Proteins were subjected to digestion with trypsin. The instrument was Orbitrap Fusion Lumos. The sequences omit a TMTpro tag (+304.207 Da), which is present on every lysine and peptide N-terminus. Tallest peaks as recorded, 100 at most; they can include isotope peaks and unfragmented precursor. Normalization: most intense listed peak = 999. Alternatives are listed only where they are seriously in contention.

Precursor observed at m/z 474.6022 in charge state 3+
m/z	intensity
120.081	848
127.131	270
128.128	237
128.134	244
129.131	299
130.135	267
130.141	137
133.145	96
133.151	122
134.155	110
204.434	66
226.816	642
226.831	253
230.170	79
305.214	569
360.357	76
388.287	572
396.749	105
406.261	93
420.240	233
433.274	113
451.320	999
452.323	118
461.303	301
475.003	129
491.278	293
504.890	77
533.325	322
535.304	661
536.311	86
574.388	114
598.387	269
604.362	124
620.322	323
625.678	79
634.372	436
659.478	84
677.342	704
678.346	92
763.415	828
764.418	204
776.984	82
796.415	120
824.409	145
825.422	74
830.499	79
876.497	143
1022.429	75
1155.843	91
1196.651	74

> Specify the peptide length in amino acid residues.
Residue count: 7.

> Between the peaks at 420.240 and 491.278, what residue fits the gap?
Observed difference: 71.038. Matching residue: alanine (A). Residue mass: 71.037.

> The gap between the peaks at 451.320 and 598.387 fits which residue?
Delta = 147.067; match: phenylalanine (F) (residue mass 147.068).

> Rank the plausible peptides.
DAEGFFK - 99%

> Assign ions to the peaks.
* 451.320 = y(1)
* 598.387 = y(2)
* 420.240 = b(1)
* 491.278 = b(2)
* 620.322 = b(3)
* 677.342 = b(4)
* 824.409 = b(5)
* 796.415 = a(5)
* 120.081 = imm F
* 305.214 = cleaved tag
* 127.131 = tag reporter
* 128.128 = tag reporter
* 128.134 = tag reporter
* 129.131 = tag reporter
* 130.135 = tag reporter
* 130.141 = tag reporter
* 133.145 = tag reporter
* 133.151 = tag reporter
* 134.155 = tag reporter
* 452.323 = y(1) M+1
* 678.346 = b(4) M+1

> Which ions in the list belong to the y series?
y1 and y2.

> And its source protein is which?
SAM-dependent methyltransferase (Bd3292, Q6MI77), residues 146 to 152.

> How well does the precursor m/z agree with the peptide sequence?
The theoretical m/z is 474.6022, which gives an error of 0.0 ppm.